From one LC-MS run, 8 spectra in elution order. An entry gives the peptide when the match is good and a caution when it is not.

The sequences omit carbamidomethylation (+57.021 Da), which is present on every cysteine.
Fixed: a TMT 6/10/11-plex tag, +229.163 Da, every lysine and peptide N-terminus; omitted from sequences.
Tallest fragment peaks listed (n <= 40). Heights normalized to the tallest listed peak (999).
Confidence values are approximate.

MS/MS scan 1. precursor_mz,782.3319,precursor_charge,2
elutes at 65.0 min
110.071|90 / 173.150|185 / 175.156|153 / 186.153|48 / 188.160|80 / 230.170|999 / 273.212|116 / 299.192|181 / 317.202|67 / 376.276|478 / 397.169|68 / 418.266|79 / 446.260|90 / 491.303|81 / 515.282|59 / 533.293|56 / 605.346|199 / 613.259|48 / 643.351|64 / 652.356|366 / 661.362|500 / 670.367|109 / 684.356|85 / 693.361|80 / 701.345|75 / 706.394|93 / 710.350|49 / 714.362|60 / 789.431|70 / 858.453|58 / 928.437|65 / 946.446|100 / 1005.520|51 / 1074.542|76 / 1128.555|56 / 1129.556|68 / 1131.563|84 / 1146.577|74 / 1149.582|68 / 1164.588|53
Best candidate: S(ph)FS(ph)M(ox)TNDK
Chance of being right: 0.85
Alternative assignments: S(ph)FSM(ox)T(ph)NDK, probability 0.10
Monoisotopic mass: 1562.6495 Da; Precursor error: -0.1 ppm; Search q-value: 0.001; Species: Plasmodium falciparum
Interpreted peaks (top candidate):
110.071|90 unassigned / 173.150|185 unassigned / 175.156|153 unassigned / 186.153|48 unassigned / 188.160|80 unassigned / 230.170|999 tag ion / 273.212|116 unassigned / 299.192|181 unassigned / 317.202|67 unassigned / 376.276|478 y1 / 397.169|68 b1 / 418.266|79 unassigned / 446.260|90 b2-H3PO4 / 491.303|81 y2 / 515.282|59 unassigned / 533.293|56 unassigned / 605.346|199 y3 / 613.259|48 b3-H3PO4 / 643.351|64 unassigned / 652.356|366 unassigned / 661.362|500 unassigned / 670.367|109 unassigned / 684.356|85 unassigned / 693.361|80 unassigned / 701.345|75 unassigned / 706.394|93 y4 / 710.350|49 unassigned / 714.362|60 unassigned / 789.431|70 y5-CH4SO / 858.453|58 unassigned / 928.437|65 unassigned / 946.446|100 unassigned / 1005.520|51 unassigned / 1074.542|76 unassigned / 1128.555|56 unassigned / 1129.556|68 unassigned / 1131.563|84 unassigned / 1146.577|74 unassigned / 1149.582|68 unassigned / 1164.588|53 unassigned

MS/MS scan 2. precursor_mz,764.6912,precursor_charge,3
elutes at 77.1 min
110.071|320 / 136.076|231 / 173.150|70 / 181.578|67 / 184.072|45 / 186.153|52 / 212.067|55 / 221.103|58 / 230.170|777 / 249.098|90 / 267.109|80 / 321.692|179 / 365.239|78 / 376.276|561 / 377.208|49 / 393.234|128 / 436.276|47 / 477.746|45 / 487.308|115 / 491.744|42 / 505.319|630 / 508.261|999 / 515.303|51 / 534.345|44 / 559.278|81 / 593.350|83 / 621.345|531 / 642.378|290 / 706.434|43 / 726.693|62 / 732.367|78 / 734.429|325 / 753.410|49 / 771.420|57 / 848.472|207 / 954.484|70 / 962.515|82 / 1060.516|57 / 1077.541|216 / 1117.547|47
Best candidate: YDILNNDYS(ph)NEHEK
Chance of being right: 0.99
Monoisotopic mass: 2291.0513 Da; Precursor error: +0.2 ppm; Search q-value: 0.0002; Species: Plasmodium falciparum
Interpreted peaks:
110.071|320 immonium H / 136.076|231 immonium Y / 173.150|70 unassigned / 181.578|67 unassigned / 184.072|45 unassigned / 186.153|52 unassigned / 212.067|55 unassigned / 221.103|58 unassigned / 230.170|777 tag ion / 249.098|90 int. EH-H2O / 267.109|80 int. EH / 321.692|179 y3^2+ / 365.239|78 a1 / 376.276|561 y1 / 377.208|49 y4-H2O^2+ / 393.234|128 b1 / 436.276|47 unassigned / 477.746|45 y6-H3PO4^2+ / 487.308|115 y2-H2O / 491.744|42 unassigned / 505.319|630 y2 / 508.261|999 b2 / 515.303|51 unassigned / 534.345|44 unassigned / 559.278|81 y7-H3PO4^2+ / 593.350|83 a3 / 621.345|531 b3 / 642.378|290 y3 / 706.434|43 a4 / 726.693|62 unassigned / 732.367|78 unassigned / 734.429|325 b4 / 753.410|49 y4-H2O / 771.420|57 y4 / 848.472|207 b5 / 954.484|70 y6-H3PO4 / 962.515|82 b6 / 1060.516|57 b7-NH3 / 1077.541|216 b7 / 1117.547|47 y7-H3PO4

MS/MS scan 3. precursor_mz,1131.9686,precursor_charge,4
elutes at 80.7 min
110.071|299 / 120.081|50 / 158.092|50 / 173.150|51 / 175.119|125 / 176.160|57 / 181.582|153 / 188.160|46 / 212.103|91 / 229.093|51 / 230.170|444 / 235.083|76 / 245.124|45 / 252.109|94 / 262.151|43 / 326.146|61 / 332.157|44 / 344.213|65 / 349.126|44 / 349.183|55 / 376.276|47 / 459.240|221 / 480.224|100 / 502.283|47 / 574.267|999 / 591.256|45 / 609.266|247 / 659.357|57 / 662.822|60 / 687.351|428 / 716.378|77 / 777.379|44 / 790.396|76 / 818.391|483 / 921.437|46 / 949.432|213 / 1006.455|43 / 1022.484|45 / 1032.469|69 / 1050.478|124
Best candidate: NDDIMMTPNNNHNNNTEDFS(ph)DDDLDEKNDEMSSR
Chance of being right: 0.55
Alternative assignments: NDDIMMTPNNNHNNNT(ph)EDFSDDDLDEKNDEMSSR, probability 0.30; none of these, probability 0.15
Species: Plasmodium falciparum
Interpreted peaks (top candidate):
110.071|299 immonium H / 120.081|50 immonium F / 158.092|50 y1-NH3 / 173.150|51 unassigned / 175.119|125 y1 / 176.160|57 unassigned / 181.582|153 unassigned / 188.160|46 unassigned / 212.103|91 int. PN / 229.093|51 int. NN / 230.170|444 tag ion / 235.083|76 unassigned / 245.124|45 y2-NH3 / 252.109|94 int. NH / 262.151|43 y2 / 326.146|61 int. PNN / 332.157|44 y3-NH3 / 344.213|65 b1 / 349.126|44 unassigned / 349.183|55 y3 / 376.276|47 unassigned / 459.240|221 b2 / 480.224|100 y4 / 502.283|47 unassigned / 574.267|999 b3 / 591.256|45 y5-H2O / 609.266|247 y5 / 659.357|57 a4 / 662.822|60 y9^2+ / 687.351|428 b4 / 716.378|77 int. DEKN / 777.379|44 unassigned / 790.396|76 a5 / 818.391|483 b5 / 921.437|46 a6 / 949.432|213 b6 / 1006.455|43 unassigned / 1022.484|45 a7 / 1032.469|69 b7-H2O / 1050.478|124 b7

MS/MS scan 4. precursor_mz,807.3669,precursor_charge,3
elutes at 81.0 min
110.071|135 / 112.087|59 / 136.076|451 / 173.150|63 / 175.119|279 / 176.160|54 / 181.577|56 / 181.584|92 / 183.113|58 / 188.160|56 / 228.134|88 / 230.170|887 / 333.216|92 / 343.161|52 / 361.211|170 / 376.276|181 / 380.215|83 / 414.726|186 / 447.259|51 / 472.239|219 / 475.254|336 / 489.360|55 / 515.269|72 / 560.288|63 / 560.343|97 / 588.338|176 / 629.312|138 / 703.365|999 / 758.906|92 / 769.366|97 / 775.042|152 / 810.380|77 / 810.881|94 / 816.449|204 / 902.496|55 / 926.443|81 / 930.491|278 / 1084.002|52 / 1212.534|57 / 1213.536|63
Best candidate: MNLDLNYGNDDS(ph)LNNSRR
Chance of being right: 0.99
Monoisotopic mass: 2419.0790 Da; Precursor error: -0.1 ppm; Species: Plasmodium falciparum
Interpreted peaks:
110.071|135 unassigned / 112.087|59 immonium R-NH3 / 136.076|451 immonium Y / 173.150|63 unassigned / 175.119|279 y1 / 176.160|54 unassigned / 181.577|56 unassigned / 181.584|92 unassigned / 183.113|58 unassigned / 188.160|56 unassigned / 228.134|88 int. NL / 230.170|887 tag ion / 333.216|92 a1 / 343.161|52 int. NLD / 361.211|170 b1 / 376.276|181 unassigned / 380.215|83 y6^2+ / 414.726|186 y7-H3PO4^2+ / 447.259|51 a2 / 472.239|219 y8-H3PO4^2+ / 475.254|336 b2 / 489.360|55 unassigned / 515.269|72 y4-NH3 / 560.288|63 unassigned / 560.343|97 a3 / 588.338|176 b3 / 629.312|138 y5-NH3 / 703.365|999 b4 / 758.906|92 unassigned / 769.366|97 unassigned / 775.042|152 unassigned / 810.380|77 y14-H3PO4^2+ / 810.881|94 y14-H3PO4^2+ iso1 / 816.449|204 b5 / 902.496|55 a6 / 926.443|81 unassigned / 930.491|278 b6 / 1084.002|52 unassigned / 1212.534|57 unassigned / 1213.536|63 unassigned

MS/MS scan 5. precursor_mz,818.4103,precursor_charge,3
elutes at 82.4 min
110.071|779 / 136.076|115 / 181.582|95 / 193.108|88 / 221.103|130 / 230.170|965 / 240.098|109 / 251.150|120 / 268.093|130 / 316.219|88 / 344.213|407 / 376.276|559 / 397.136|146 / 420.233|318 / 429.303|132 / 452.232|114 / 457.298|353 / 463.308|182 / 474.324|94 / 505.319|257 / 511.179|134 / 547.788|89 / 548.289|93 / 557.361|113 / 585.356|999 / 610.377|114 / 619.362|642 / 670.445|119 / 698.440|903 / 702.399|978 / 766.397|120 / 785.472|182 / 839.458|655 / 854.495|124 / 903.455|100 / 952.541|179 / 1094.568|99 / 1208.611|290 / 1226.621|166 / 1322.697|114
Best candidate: NLQLSS(ph)EENIIHM(ox)NEK
Chance of being right: 0.95
Monoisotopic mass: 2452.2075 Da; Precursor error: +0.6 ppm; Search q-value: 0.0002; Species: Plasmodium falciparum
Interpreted peaks:
110.071|779 immonium H / 136.076|115 unassigned / 181.582|95 unassigned / 193.108|88 unassigned / 221.103|130 unassigned / 230.170|965 tag ion / 240.098|109 unassigned / 251.150|120 int. IH / 268.093|130 unassigned / 316.219|88 a1 / 344.213|407 b1 / 376.276|559 y1 / 397.136|146 unassigned / 420.233|318 y5-CH4SO^2+ / 429.303|132 a2 / 452.232|114 y5^2+ / 457.298|353 b2 / 463.308|182 unassigned / 474.324|94 unassigned / 505.319|257 y2 / 511.179|134 unassigned / 547.788|89 unassigned / 548.289|93 unassigned / 557.361|113 a3 / 585.356|999 b3 / 610.377|114 unassigned / 619.362|642 y3 / 670.445|119 a4 / 698.440|903 b4 / 702.399|978 y4-CH4SO / 766.397|120 y4 / 785.472|182 b5 / 839.458|655 y5-CH4SO / 854.495|124 b6-H3PO4 / 903.455|100 y5 / 952.541|179 y6-CH4SO / 1094.568|99 unassigned / 1208.611|290 unassigned / 1226.621|166 b9-H3PO4 / 1322.697|114 unassigned

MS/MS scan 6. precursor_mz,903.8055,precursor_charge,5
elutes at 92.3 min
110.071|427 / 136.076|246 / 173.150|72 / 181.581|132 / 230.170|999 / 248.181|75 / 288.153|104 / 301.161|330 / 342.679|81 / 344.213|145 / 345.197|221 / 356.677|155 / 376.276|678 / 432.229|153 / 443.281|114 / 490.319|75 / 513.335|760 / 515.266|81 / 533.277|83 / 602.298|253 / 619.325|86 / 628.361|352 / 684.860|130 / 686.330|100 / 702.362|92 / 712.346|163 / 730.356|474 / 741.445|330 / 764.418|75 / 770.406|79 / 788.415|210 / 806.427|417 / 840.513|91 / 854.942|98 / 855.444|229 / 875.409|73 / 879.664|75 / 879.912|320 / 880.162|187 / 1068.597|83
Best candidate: DSTS(ph)QLNGCDNTEDIHLNNHYTADQMYNNVIDHK
Chance of being right: 0.85
Alternative assignments: none of these, probability 0.15
Monoisotopic mass: 4513.9946 Da; Precursor error: -0.8 ppm; Species: Plasmodium falciparum
Interpreted peaks:
110.071|427 immonium H / 136.076|246 immonium Y / 173.150|72 unassigned / 181.581|132 unassigned / 230.170|999 tag ion / 248.181|75 unassigned / 288.153|104 unassigned / 301.161|330 unassigned / 342.679|81 unassigned / 344.213|145 unassigned / 345.197|221 b1 / 356.677|155 unassigned / 376.276|678 y1 / 432.229|153 b2 / 443.281|114 unassigned / 490.319|75 unassigned / 513.335|760 y2 / 515.266|81 b3-H2O / 533.277|83 b3 / 602.298|253 b4-H3PO4 / 619.325|86 unassigned / 628.361|352 y3 / 684.860|130 unassigned / 686.330|100 unassigned / 702.362|92 unassigned / 712.346|163 unassigned / 730.356|474 b5-H3PO4 / 741.445|330 y4 / 764.418|75 unassigned / 770.406|79 unassigned / 788.415|210 unassigned / 806.427|417 unassigned / 840.513|91 y5 / 854.942|98 unassigned / 855.444|229 unassigned / 875.409|73 unassigned / 879.664|75 unassigned / 879.912|320 unassigned / 880.162|187 unassigned / 1068.597|83 y7

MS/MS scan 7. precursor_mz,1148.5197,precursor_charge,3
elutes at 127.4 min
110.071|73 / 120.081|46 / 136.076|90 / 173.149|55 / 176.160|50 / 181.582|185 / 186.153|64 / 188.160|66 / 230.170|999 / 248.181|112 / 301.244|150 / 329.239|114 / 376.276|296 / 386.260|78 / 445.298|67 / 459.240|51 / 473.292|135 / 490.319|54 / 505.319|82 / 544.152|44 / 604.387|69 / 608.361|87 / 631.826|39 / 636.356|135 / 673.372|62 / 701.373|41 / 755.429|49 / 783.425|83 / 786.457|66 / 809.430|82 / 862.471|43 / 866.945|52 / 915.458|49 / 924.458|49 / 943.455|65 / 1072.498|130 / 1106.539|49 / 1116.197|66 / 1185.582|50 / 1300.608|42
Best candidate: VGSYFCEIDT(ph)DDDIIERDEEEVEK
Chance of being right: 0.99
Monoisotopic mass: 3442.5417 Da; Precursor error: -1.3 ppm; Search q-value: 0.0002; Species: Plasmodium falciparum
Interpreted peaks:
110.071|73 unassigned / 120.081|46 immonium F / 136.076|90 immonium Y / 173.149|55 unassigned / 176.160|50 unassigned / 181.582|185 unassigned / 186.153|64 unassigned / 188.160|66 unassigned / 230.170|999 tag ion / 248.181|112 unassigned / 301.244|150 a1 / 329.239|114 b1 / 376.276|296 y1 / 386.260|78 b2 / 445.298|67 a3 / 459.240|51 unassigned / 473.292|135 b3 / 490.319|54 unassigned / 505.319|82 y2 / 544.152|44 unassigned / 604.387|69 y3 / 608.361|87 a4 / 631.826|39 y8^2+ / 636.356|135 b4 / 673.372|62 unassigned / 701.373|41 unassigned / 755.429|49 a5 / 783.425|83 b5 / 786.457|66 unassigned / 809.430|82 y11^2+ / 862.471|43 y5 / 866.945|52 y12^2+ / 915.458|49 y13-H2O^2+ / 924.458|49 y13^2+ / 943.455|65 b6 / 1072.498|130 b7 / 1106.539|49 y7 / 1116.197|66 unassigned / 1185.582|50 b8 / 1300.608|42 b9

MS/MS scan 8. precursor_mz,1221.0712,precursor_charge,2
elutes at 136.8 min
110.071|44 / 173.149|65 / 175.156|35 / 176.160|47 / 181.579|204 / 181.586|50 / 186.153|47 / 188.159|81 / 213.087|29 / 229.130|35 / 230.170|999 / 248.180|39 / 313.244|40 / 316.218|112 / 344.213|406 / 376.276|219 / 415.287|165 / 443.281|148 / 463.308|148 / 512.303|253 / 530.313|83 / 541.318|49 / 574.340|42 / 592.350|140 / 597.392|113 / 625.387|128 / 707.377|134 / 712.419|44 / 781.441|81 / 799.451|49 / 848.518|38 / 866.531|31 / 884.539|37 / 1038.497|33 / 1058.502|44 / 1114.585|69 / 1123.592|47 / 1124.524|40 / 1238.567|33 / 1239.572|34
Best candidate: NVSLS(ph)S(ph)IINSSQDDESK
Chance of being right: 0.30
Alternative assignments: NVSLS(ph)SIINSS(ph)QDDESK, probability 0.15; NVSLS(ph)SIINS(ph)SQDDESK, probability 0.15; NVS(ph)LSS(ph)IINSSQDDESK, probability 0.10; none of these, probability 0.30
Interpreted peaks (top candidate):
110.071|44 unassigned / 173.149|65 unassigned / 175.156|35 unassigned / 176.160|47 unassigned / 181.579|204 unassigned / 181.586|50 unassigned / 186.153|47 unassigned / 188.159|81 unassigned / 213.087|29 unassigned / 229.130|35 unassigned / 230.170|999 tag ion / 248.180|39 unassigned / 313.244|40 unassigned / 316.218|112 a1 / 344.213|406 b1 / 376.276|219 y1 / 415.287|165 a2 / 443.281|148 b2 / 463.308|148 y2 / 512.303|253 b3-H2O / 530.313|83 b3 / 541.318|49 unassigned / 574.340|42 y3-H2O / 592.350|140 y3 / 597.392|113 unassigned / 625.387|128 b4-H2O / 707.377|134 y4 / 712.419|44 b5-H3PO4 / 781.441|81 unassigned / 799.451|49 unassigned / 848.518|38 unassigned / 866.531|31 unassigned / 884.539|37 unassigned / 1038.497|33 unassigned / 1058.502|44 unassigned / 1114.585|69 unassigned / 1123.592|47 unassigned / 1124.524|40 y8 / 1238.567|33 y9 / 1239.572|34 y9 iso1

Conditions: Source species: Plasmodium falciparum 3D7. The study examines the role of the calcium-dependent phosphatase PP7 in asexual blood-stage Plasmodium falciparum using a rapamycin-inducible DiCre gene disruption line. Schizonts from vehicle (DMSO) and rapamycin-treated PP7-HA:loxP parasites (five replicates each) were pooled into one TMT10plex set for phosphoproteomics, so each run mixes both conditions. Enzymatic digestion was performed using trypsin. The peptide ions were fragmented by HCD; the mass spectrometer was Orbitrap Eclipse.